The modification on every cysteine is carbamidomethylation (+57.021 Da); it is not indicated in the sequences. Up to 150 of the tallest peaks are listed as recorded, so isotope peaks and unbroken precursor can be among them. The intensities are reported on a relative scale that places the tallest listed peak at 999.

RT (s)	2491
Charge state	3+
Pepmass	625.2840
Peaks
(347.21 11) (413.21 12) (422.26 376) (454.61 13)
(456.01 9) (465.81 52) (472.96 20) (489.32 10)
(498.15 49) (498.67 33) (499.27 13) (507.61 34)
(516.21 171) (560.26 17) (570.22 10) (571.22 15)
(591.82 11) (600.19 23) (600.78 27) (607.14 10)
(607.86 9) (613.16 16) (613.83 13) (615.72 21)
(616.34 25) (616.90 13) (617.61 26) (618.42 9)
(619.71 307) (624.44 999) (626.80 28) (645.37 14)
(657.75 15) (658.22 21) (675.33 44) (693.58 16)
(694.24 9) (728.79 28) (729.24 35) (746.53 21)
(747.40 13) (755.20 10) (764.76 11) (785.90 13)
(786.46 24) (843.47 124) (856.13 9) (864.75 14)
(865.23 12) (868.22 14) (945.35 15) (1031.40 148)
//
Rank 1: STDPNDKDASPADAAATVK (0.99)
Mods: none; Elemental formula: C76H124N22O33; Bonds covered: 8 of 18; Neutral mass: 1872.830 Da
Identified fragments: y3 (347.21), y9²⁺ (422.26), y10²⁺ (465.81), y5 (489.32), b5-NH3 (498.15), b10²⁺ (516.21), y6 (560.26), b6-NH3 (613.16), b13²⁺ (657.75), y7 (675.33), y8 (746.53), y8 iso1 (747.40), y16²⁺ (785.90), y9 or y17²⁺ (843.47), b10 (1031.40)

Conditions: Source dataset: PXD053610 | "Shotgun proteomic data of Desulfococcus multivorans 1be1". The sample was taken from Desulfococcus multivorans DSM 2059. Cell pellets lysed in urea/thiourea buffer, reduced (DTT), alkylated (iodoacetamide), trypsin in-solution digest; nanoLC trap-column with 25 cm C18, 240-min gradient; captive spray ESI, amaZon speed ETD ion trap, positive mode, top-20 MS/MS. Sample details: strain: 1be1 (DSM 2059); material: cells; extract: whole-cell lysate, tryptic digest (soluble proteins, shotgun). Proteins were proteolysed with trypsin. The mass spectrometer was Bruker Daltonics amaZon series. Fragment masses are of low resolution, good to about 0.5 m/z.